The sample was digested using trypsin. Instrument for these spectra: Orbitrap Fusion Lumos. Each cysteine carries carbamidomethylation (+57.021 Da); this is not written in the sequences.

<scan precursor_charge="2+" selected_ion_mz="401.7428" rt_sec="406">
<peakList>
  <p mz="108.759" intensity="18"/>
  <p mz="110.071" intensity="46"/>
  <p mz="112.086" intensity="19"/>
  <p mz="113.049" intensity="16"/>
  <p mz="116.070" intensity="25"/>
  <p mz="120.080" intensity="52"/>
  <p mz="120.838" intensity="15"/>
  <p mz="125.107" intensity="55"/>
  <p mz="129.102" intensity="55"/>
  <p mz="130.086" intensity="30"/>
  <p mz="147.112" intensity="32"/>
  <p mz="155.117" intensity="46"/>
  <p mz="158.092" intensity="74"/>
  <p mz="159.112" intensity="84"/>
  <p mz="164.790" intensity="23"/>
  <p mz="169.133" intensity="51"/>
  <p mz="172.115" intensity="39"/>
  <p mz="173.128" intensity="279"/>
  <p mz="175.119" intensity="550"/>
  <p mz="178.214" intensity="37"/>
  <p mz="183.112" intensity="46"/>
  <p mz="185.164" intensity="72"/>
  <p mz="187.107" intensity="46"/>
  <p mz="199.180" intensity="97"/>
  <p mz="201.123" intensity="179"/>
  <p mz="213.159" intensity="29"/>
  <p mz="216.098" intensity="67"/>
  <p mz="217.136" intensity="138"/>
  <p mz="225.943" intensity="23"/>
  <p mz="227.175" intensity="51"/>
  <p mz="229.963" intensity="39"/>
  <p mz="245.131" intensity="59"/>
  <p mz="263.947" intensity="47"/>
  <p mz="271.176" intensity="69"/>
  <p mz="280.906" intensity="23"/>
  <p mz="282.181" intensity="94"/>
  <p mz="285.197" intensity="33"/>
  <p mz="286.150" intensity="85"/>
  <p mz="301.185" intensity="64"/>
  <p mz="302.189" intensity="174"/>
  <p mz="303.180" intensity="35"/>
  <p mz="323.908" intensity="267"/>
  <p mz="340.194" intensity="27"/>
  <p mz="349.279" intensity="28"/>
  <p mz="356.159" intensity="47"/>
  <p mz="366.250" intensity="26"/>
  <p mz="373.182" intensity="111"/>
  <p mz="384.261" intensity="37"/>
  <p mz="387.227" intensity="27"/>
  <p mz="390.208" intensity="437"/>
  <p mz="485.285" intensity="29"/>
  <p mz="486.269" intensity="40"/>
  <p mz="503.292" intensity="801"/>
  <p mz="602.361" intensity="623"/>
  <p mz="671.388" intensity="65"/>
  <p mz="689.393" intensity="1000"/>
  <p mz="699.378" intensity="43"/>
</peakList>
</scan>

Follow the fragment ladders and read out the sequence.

The precursor has m/z 401.7428 and charge 2+, which gives a neutral mass of 801.471 Da.

In the y series, reading runs from the C-terminus and begins at water plus a proton (19.018):
y1 175.119: +156.101 = R
y2 303.180: +128.061 = Q
y3 390.208: +87.028 = S
y4 503.292: +113.084 = L/I
y5 602.361: +99.069 = V
y6 689.393: +87.032 = S
From: last y ion; to: whole peptide (MH+); difference: 113.09 = L/I

LSVLSQR, calculated mass 801.471 Da, is the peptide that was matched. Caveat: nothing in these steps tells L from I.

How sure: 99%
Annotated peaks:
112.086  imm(R-17)
158.092  y1-17
159.112  int(SV-28)
173.128  a2
175.119  y1
183.112  b2-18
185.164  int(VL-28)
187.107  int(SV)
201.123  b2
213.159  int(VL)
216.098  int(SQ)
282.181  b3-18
286.150  y2-17
303.180  y2
373.182  y3-17
390.208  y3
485.285  y4-18
486.269  y4-17
503.292  y4
602.361  y5
671.388  y6-18
689.393  y6